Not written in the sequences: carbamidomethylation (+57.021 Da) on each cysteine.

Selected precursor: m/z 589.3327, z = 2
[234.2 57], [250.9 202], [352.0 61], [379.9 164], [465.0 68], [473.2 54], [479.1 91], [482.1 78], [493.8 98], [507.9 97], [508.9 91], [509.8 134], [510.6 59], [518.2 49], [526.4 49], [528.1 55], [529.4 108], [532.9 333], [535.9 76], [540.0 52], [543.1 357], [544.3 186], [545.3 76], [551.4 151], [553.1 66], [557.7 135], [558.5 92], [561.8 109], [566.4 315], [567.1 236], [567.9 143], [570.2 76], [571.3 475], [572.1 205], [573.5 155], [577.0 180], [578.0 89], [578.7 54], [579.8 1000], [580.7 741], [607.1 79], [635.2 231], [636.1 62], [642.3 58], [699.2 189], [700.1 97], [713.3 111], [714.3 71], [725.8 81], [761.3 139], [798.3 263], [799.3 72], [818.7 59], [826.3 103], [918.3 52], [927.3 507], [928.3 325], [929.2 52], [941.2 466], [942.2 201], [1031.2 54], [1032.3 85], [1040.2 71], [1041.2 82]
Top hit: IHEVGGPEVLK
Chance of being right: 99%
Competing matches: -
Formula: C53H88N14O16
Monoisotopic mass: 1176.6503 Da
Intensity explained: 34%
Cleavages seen: 7 of 10
Protein: Probable quinone oxidoreductase (KP509_16G055800, A0A8T2T4R8)
Residues: 53-63
Protein's organism: Ceratopteris richardii
Precursor neutral mass: 1176.651 Da
Stretches of unproven order: G6-V9
Ions assigned: 579.8: parent-H2O++, 927.3: y(9), 532.9: y(10)++, 928.3: y(9) isotope, 798.3: y(8), 250.9: b(2), 699.2: y(7), 379.9: b(3), 700.1: y(7) isotope, 479.1: b(4), 799.3: y(8) isotope, 352.0: a(3), 642.3: y(6), 1031.2: b(10), 918.3: b(9), 518.2: b(5)-H2O

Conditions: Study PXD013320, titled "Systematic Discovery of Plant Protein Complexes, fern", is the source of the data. Sample organism: Ceratopteris richardii. Experimental condition: run type: fraction series; material: frond extract; extract: native extract, size exclusion chromatography. Cleaved with trypsin. The instrument in this experiment was Orbitrap Fusion. The fragment scans are low resolution (about ±0.5 m/z).